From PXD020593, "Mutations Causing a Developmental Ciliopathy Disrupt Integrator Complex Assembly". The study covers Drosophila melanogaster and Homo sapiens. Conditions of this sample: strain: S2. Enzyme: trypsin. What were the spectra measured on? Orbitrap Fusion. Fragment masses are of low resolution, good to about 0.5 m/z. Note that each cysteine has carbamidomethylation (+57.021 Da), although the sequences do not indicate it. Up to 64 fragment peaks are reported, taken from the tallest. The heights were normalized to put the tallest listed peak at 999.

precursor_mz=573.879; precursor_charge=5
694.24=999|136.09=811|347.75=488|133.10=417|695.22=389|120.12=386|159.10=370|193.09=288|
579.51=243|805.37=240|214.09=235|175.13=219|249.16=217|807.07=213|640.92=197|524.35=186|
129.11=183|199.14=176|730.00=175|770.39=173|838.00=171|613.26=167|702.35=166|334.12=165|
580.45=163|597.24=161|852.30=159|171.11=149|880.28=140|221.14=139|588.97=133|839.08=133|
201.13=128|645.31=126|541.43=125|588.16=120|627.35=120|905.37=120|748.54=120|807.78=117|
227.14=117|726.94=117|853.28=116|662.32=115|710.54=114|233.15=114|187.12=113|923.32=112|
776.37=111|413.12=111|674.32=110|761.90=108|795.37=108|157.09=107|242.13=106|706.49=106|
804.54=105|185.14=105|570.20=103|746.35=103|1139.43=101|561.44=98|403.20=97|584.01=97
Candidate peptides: {"IGYLSSDFGNHPTSHLMQSVPGLHDR": "near certain"}
Mods: none
Chemical formula: C125H189N37O39S
Calculated monoisotopic mass: 2864.3664 Da
Share of listed intensity explained: 40%
Bond coverage: 9 of 25
From protein: UDP-N-acetylglucosamine--peptide N-acetylglucosaminyltransferase 110 kDa subunit (sxc, Q7KJA9)
Position in protein: 586-611
Taxon: Drosophila melanogaster
Residues whose order the peaks leave open: I1-G2, L4-H11, P12-L16, M17-Q18, S19-V20, G22-L23, H24-D25
Peaks accounted for: y1 175.13, y3++ 214.09, y5 597.24, y6 694.24, y6++ 347.75, y8 880.28, y10 1139.43, y15++ 838.00, b2 171.11, b3 334.12, y1-H2O 157.09, b14-H2O++ or y13-H2O++ 730.00, y7-NH3 or b22+++ 776.37, imm(F) 120.12, imm(Y) 136.09, y6 M+1 695.22